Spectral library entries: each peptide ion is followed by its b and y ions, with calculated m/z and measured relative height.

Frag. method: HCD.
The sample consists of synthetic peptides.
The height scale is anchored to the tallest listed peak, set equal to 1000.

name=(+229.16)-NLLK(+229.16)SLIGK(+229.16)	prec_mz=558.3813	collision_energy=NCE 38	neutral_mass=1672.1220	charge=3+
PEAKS
(344.213 350) [b1],(376.276 510) [y1],(433.297 900) [y2],
(457.297 380) [b2],(464.323 440) [b4^2+],(507.839 700) [b5^2+],
(546.381 680) [y3],(564.381 1000) [b6^2+],(570.381 220) [b3],
(608.923 400) [y7^2+],(620.923 520) [b7^2+],(649.434 120) [b8^2+],
(659.465 320) [y4],(665.465 470) [y8^2+],(746.497 510) [y5]

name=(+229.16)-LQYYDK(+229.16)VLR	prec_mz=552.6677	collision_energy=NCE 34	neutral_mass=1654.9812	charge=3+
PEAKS
(175.119 630) [y1],(288.203 30) [y2],(343.254 210) [b1],
(372.768 1000) [y4^2+],(387.271 20) [y3],(430.282 30) [y5^2+],
(471.313 150) [b2],(511.813 40) [y6^2+],(593.345 60) [y7^2+],
(634.376 110) [b3],(635.366 370) [b6^2+],(657.374 140) [y8^2+],
(684.900 310) [b7^2+],(741.442 360) [b8^2+],(744.529 20) [y4],
(797.440 20) [b4],(912.466 170) [b5]

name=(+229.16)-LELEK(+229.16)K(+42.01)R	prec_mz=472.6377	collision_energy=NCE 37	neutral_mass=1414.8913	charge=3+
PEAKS
(175.119 340) [y1],(343.254 150) [b1],(345.224 30) [y2],
(351.745 230) [y3^2+],(416.266 10) [y4^2+],(472.297 1000) [b2],
(536.344 430) [b5^2+],(537.329 240) [y6^2+],(585.381 150) [b3],
(621.397 340) [b6^2+],(702.482 10) [y3],(714.424 120) [b4],
(831.525 20) [y4],(944.609 20) [y5],(1073.652 30) [y6]

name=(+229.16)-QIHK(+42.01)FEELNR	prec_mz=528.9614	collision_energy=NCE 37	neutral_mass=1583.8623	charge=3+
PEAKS
(120.081 120) [imm F],(175.119 300) [y1],(289.162 90) [y2],
(304.690 100) [b3^2+],(358.229 900) [b1],(389.742 510) [b4^2+],
(402.246 210) [y3],(463.276 70) [b5^2+],(471.313 1000) [b2],
(527.798 50) [b6^2+],(531.289 350) [y4],(557.786 60) [y8^2+],
(592.319 70) [b7^2+],(608.372 600) [b3],(660.331 510) [y5],
(807.400 910) [y6],(977.505 270) [y7]

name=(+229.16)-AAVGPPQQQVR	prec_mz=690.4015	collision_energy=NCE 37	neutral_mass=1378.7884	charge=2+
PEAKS
(175.119 360) [y1],(274.187 50) [y2],(301.207 640) [b1],
(372.244 1000) [b2],(378.212 20) [y6^2+],(402.246 40) [y3],
(426.738 50) [y7^2+],(455.249 10) [y8^2+],(471.313 740) [b3],
(528.334 900) [b4],(530.305 60) [y4],(625.387 130) [b5],
(658.363 30) [y5],(755.416 140) [y6],(850.498 250) [b7],
(852.469 490) [y7],(909.490 970) [y8],(978.557 120) [b8],
(1008.559 410) [y9],(1079.596 530) [y10],(1106.616 100) [b9],
(1205.684 130) [b10]

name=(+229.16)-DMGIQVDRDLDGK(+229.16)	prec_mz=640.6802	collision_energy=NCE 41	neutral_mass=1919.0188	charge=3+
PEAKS
(345.197 430) [b1],(376.276 390) [y1],(433.297 1000) [y2],
(466.772 250) [y6^2+],(476.238 200) [b2],(533.259 620) [b3],
(548.324 330) [y3],(572.803 60) [b8^2+],(573.819 70) [y8^2+],
(630.316 260) [b9^2+],(646.343 480) [b4],(661.408 190) [y4],
(686.858 50) [b10^2+],(694.391 80) [y10^2+],(722.901 70) [y11^2+],
(744.372 460) [b11^2+],(774.402 400) [b5],(776.435 230) [y5],
(788.422 270) [y12^2+],(873.470 240) [b6],(988.497 230) [b7]